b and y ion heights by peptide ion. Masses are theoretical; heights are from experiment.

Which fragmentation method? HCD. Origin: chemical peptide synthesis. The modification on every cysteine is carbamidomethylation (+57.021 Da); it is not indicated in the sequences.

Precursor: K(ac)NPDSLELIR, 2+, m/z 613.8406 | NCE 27
- 175.119 3 (y1)
- 285.156 46 (b2)
- 288.203 1 (y2)
- 401.287 3 (y3)
- 471.766 13 (y8^2)
- 528.788 2 (y9^2)
- 530.330 3 (y4)
- 643.414 2 (y5)
- 730.446 7 (y6)
- 845.473 3 (y7)
- 942.525 100 (y8)
- 1056.568 6 (y9)

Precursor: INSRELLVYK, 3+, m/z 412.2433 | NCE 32
- 147.113 80 (y1)
- 228.134 5 (b2)
- 300.659 2 (b5^2)
- 310.176 100 (y2)
- 357.201 4 (b6^2)
- 409.245 18 (y3)
- 460.782 1 (y7^2)
- 471.267 2 (b4)
- 504.298 21 (y8^2)
- 522.329 6 (y4)
- 561.319 67 (y9^2)
- 600.310 24 (b5)
- 635.413 2 (y5)
- 713.394 67 (b6)
- 764.455 2 (y6)
- 826.478 4 (b7)
- 925.547 1 (b8)

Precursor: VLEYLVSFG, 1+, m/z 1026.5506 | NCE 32
- 213.160 59 (b2)
- 223.108 9 (y2)
- 310.140 10 (y3)
- 342.202 86 (b3)
- 409.208 2 (y4)
- 505.266 100 (b4)
- 522.292 2 (y5)
- 618.350 52 (b5)
- 717.418 10 (b6)
- 804.450 2 (b7)

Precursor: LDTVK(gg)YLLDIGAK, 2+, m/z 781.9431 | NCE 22
- 147.113 14 (y1)
- 218.150 8 (y2)
- 229.118 6 (b2)
- 275.171 35 (y3)
- 330.166 15 (b3)
- 388.255 36 (y4)
- 429.234 13 (b4)
- 503.282 42 (y5)
- 567.830 23 (y9^2)
- 616.366 28 (y6)
- 617.364 39 (y10^2)
- 667.888 100 (y11^2)
- 671.372 55 (b5)
- 725.401 43 (y12^2)
- 729.451 34 (y7)
- 834.436 26 (b6)
- 892.514 83 (y8)
- 947.520 28 (b7)
- 1060.604 30 (b8)
- 1134.652 68 (y9)
- 1175.631 29 (b9)
- 1233.720 12 (y10)
- 1288.715 32 (b10)
- 1334.768 7 (y11)
- 1345.736 7 (b11)
- 1416.773 9 (b12)

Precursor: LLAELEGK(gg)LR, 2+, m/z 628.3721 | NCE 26
- 175.119 10 (y1)
- 227.175 53 (b2)
- 288.203 11 (y2)
- 298.213 20 (b3)
- 415.248 7 (y6^2)
- 427.255 31 (b4)
- 479.769 5 (y7^2)
- 515.288 59 (y8^2)
- 530.341 7 (y3)
- 540.339 13 (b5)
- 571.830 22 (y9^2)
- 587.362 61 (y4)
- 669.382 14 (b6)
- 716.405 73 (y5)
- 726.403 2 (b7)
- 829.489 57 (y6)
- 958.532 39 (y7)
- 968.541 7 (b8)
- 1029.569 100 (y8)
- 1081.625 6 (b9)
- 1142.653 5 (y9)

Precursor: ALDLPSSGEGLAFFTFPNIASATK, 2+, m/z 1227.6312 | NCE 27
- 147.113 2 (y1)
- 185.128 6 (b2)
- 248.160 6 (y2)
- 300.155 72 (b3)
- 319.198 6 (y3)
- 406.230 17 (y4)
- 413.239 15 (b4)
- 477.267 23 (y5)
- 510.292 5 (b5)
- 590.351 5 (y6)
- 597.324 3 (b6)
- 684.356 6 (b7)
- 704.394 3 (y7)
- 741.378 7 (b8)
- 801.446 93 (y8)
- 857.446 1 (y16^2)
- 870.420 13 (b9)
- 927.442 12 (b10)
- 929.473 3 (y18^2)
- 948.515 34 (y9)
- 1021.515 100 (y20^2)
- 1040.526 18 (b11)
- 1049.563 37 (y10)
- 1078.057 15 (y21^2)
- 1111.563 17 (b12)
- 1135.571 1 (y22^2)
- 1196.631 46 (y11)
- 1258.631 11 (b13)
- 1343.699 46 (y12)
- 1405.700 7 (b14)
- 1414.737 44 (y13)
- 1506.747 4 (b15)
- 1527.821 6 (y14)
- 1584.842 20 (y15)
- 1653.816 5 (b16)
- 1713.885 5 (y16)
- 1770.906 10 (y17)
- 1857.938 5 (y18)
- 1944.970 3 (y19)

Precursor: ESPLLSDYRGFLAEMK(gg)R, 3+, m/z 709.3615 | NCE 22
- 175.119 2 (y1)
- 217.082 6 (b2)
- 374.692 4 (y5^2)
- 427.219 4 (b4)
- 540.303 6 (b5)
- 548.297 4 (y3)
- 677.340 8 (y4)
- 692.861 16 (y10^2)
- 748.377 12 (y5)
- 750.375 18 (y11^2)
- 793.891 100 (y12^2)
- 850.433 53 (y13^2)
- 861.461 6 (y6)
- 906.975 10 (y14^2)
- 955.501 39 (y15^2)
- 999.017 2 (y16^2)

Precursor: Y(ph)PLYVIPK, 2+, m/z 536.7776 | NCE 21
- 147.113 7 (y1)
- 244.166 100 (y2)
- 341.090 42 (b2)
- 357.250 34 (y3)
- 366.736 11 (y6^2)
- 415.263 70 (y7^2)
- 454.174 32 (b3)
- 456.318 36 (y4)
- 617.237 22 (b4)
- 619.381 84 (y5)
- 716.305 30 (b5)
- 732.465 54 (y6)
- 829.390 64 (b6)
- 829.518 6 (y7)
- 926.442 4 (b7)

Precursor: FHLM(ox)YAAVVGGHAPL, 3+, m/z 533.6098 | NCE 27
- 132.102 18 (y1)
- 229.155 19 (y2)
- 273.131 2 (b4^2)
- 285.135 4 (b2)
- 300.192 6 (y3)
- 325.685 34 (y7^2)
- 354.662 5 (b5^2)
- 375.219 6 (y8^2)
- 390.181 29 (b6^2)
- 398.219 4 (b3)
- 425.699 30 (b7^2)
- 437.251 4 (y4)
- 475.234 8 (b8^2)
- 494.272 9 (y5)
- 545.254 14 (b4)
- 551.294 81 (y6)
- 650.362 68 (y7)
- 685.837 9 (b13^2)
- 708.317 25 (b5)
- 749.430 15 (y8)
- 779.354 27 (b6)
- 820.468 12 (y9)
- 850.392 100 (b7)
- 949.460 51 (b8)

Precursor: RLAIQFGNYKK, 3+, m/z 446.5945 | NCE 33
- 147.113 13 (y1)
- 270.192 10 (b2)
- 275.208 14 (y2)
- 291.690 2 (b5^2)
- 341.230 100 (b3)
- 378.706 2 (y6^2)
- 438.271 10 (y3)
- 454.314 84 (b4)
- 552.314 7 (y4)
- 582.372 45 (b5)
- 609.336 35 (y5)
- 756.404 36 (y6)
- 884.462 4 (y7)
- 900.505 2 (b8)

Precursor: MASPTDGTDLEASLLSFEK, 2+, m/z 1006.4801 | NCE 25
- 147.113 2 (y1)
- 203.085 3 (b2)
- 276.155 2 (y2)
- 290.117 4 (b3)
- 423.224 3 (y3)
- 488.217 2 (b5)
- 510.256 10 (y4)
- 603.244 5 (b6)
- 623.340 5 (y5)
- 736.424 2 (y6)
- 761.313 2 (b8)
- 823.456 7 (y7)
- 861.925 100 (y16^2)
- 876.340 2 (b9)
- 894.493 9 (y8)
- 905.441 55 (y17^2)
- 940.960 2 (y18^2)
- 989.424 2 (b10)
- 1023.536 10 (y9)
- 1118.467 2 (b11)
- 1136.620 6 (y10)
- 1189.504 1 (b12)
- 1251.647 9 (y11)
- 1352.694 4 (y12)
- 1389.620 1 (b14)
- 1409.716 11 (y13)
- 1502.704 1 (b15)
- 1524.743 6 (y14)
- 1625.791 2 (y15)
- 1722.843 4 (y16)